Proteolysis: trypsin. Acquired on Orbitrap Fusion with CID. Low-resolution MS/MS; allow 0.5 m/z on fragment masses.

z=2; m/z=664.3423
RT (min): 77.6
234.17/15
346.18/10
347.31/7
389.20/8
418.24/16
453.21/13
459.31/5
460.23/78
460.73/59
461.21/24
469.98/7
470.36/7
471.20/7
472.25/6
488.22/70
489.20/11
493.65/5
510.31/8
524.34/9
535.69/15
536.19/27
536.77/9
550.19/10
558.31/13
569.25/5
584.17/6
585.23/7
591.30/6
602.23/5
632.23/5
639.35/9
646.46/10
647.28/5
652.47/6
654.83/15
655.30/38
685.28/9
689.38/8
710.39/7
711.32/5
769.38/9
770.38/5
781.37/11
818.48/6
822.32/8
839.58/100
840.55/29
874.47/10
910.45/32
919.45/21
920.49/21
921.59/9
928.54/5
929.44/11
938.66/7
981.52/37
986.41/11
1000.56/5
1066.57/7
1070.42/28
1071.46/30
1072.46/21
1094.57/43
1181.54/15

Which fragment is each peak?
234.17: y_2 +SK
418.24: y_4 +AL
689.38: y_7 +AAE
818.48: y_8 +E
510.31: b_4
639.35: b_5 +E
710.39: b_6 +A
781.37: b_7 +A
910.45: b_8 +E
981.52: b_9 +A
1094.57: b_10 +L
1181.54: b_11 +S
591.30: b_11++
929.44: y_9-H2O
1066.57: a_10
655.30: precursor-H2O++

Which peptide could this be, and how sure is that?
[-17.0265]-QRLEEAAEALSK (confidence 0.95)

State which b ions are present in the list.
b4, b5, b6, b7, b8, b9, b10 and b11.

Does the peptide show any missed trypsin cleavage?
1, C-terminal to R2.